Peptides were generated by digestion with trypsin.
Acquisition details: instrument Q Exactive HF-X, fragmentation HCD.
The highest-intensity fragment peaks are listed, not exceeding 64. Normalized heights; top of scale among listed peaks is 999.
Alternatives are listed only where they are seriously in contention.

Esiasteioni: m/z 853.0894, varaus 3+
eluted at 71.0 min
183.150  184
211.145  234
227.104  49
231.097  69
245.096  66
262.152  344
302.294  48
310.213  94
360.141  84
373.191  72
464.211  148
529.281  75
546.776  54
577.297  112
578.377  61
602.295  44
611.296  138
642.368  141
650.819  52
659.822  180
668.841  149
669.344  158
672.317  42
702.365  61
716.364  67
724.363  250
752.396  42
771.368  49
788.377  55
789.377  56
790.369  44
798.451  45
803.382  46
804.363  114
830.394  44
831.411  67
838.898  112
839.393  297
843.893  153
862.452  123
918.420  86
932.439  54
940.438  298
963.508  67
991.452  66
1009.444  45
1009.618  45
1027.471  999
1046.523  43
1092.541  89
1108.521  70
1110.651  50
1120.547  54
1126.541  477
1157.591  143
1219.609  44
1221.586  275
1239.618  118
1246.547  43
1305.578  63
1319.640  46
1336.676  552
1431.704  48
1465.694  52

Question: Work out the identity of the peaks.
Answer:
mz,ion
183.15,internal-PL-CO
211.15,internal-PL
227.10,internal-EP
231.10,internal-TE
245.10,b2
262.15,y2
310.21,internal-PLV
360.14,internal-TEE
373.19,b3
464.21,y4
529.28,b5
546.78,b10++
577.30,y5
602.30,b11-H2O++
611.30,b11++
642.37,b6
650.82,b12-H2O++
659.82,b12++
668.84,y12++
669.34,y12++ iso1
716.36,b13++
724.36,y6
789.38,y14-NH3++
798.45,b8-CH4SO
839.39,y7
862.45,b8
940.44,y8
1027.47,y9
1092.54,b10
1108.52,y10-H2O
1126.54,y10
1157.59,b11-CH4SO
1221.59,b11
1239.62,y11
1319.64,y12-NH3
1336.68,y12

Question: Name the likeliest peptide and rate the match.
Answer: PM(+15.99)KGVIGYTEEPLVSTDFISDSR
Assignment confidence: confident, 99%

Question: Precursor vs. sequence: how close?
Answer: Computed m/z 853.0879, giving +1.8 ppm error.

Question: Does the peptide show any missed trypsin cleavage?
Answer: 1 altogether: after K3.

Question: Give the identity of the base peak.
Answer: It is y9 at m/z 1027.471: the last 9 residues (STDFISDSR), charge 1+.

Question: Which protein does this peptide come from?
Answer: Glyceraldehyde-3-phosphate dehydrogenase (GAP, D7FSU9), residues 312 to 334.